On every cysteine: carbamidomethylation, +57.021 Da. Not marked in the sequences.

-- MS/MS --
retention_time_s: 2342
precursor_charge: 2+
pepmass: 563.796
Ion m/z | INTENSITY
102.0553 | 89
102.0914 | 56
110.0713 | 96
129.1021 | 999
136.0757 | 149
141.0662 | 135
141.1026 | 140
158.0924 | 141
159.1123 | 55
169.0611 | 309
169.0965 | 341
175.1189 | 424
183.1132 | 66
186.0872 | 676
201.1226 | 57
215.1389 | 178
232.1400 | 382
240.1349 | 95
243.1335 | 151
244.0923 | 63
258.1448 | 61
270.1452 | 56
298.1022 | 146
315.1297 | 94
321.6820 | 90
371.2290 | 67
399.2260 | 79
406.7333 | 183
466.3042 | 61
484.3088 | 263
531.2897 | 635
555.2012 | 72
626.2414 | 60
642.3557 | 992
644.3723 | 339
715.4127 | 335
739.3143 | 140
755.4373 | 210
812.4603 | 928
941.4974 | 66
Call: ANEPAIGAIDR
Confidence: 0.99
Competing matches: none close
Elemental formula: C47H79N15O17
Monoisotopic mass: 1125.5778 Da
Bonds covered: 6 of 10
Stretches of unproven order: A1-N2, G7-D10
Peak labels:
m/z 175.1189: y1
m/z 531.2897: y5
m/z 644.3723: y6
m/z 715.4127: y7
m/z 812.4603: y8
m/z 406.7333: y8++
m/z 941.4974: y9
m/z 186.0872: b2
m/z 315.1297: b3
m/z 169.0611: b2-NH3
m/z 298.1022: b3-NH3
m/z 158.0924: a2
m/z 141.1026: int(PA-CO)
m/z 169.0965: int(PA)
m/z 244.0923: int(NE)
m/z 102.0553: imm. E

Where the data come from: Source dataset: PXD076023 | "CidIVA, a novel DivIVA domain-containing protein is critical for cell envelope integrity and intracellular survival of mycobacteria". The sample: organism: Mycobacterium smegmatis; material: cell lysate immunoprecipitate; treatment: anti-FLAG pull-down; time: 12 h growth. Proteins were digested with trypsin. Setup: orbitrap, HCD.